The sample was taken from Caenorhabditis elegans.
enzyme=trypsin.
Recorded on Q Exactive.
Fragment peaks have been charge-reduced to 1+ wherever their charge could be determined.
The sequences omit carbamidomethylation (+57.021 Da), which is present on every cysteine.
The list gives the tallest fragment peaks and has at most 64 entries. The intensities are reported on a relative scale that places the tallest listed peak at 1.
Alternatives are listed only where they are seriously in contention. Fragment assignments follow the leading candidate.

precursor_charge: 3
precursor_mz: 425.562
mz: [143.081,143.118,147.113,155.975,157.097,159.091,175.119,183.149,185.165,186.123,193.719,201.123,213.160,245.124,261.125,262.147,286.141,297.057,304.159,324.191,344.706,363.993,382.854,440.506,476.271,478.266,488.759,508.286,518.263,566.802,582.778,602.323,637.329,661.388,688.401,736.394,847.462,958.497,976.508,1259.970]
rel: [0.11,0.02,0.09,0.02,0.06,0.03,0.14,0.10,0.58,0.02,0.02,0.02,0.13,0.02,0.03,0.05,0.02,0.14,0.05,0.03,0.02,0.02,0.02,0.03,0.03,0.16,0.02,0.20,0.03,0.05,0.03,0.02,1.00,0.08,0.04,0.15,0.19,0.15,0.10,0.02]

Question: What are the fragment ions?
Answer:
147.113  y1
476.271  y4
661.388  y6
847.462  y7
976.508  y8
488.759  y8²⁺
566.802  y10²⁺
602.323  y11²⁺
143.081  b2
958.497  y8-H2O
286.141  int. GVE
159.091  imm(W)

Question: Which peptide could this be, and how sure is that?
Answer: AAGVEWGKLTDK
Match probability: 0.99
Alternative assignments: -

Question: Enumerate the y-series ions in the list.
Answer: y1, y4, y6, y7, y8, y10 and y11.

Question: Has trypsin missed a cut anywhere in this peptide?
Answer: 1, after K8.

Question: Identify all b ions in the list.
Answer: b2.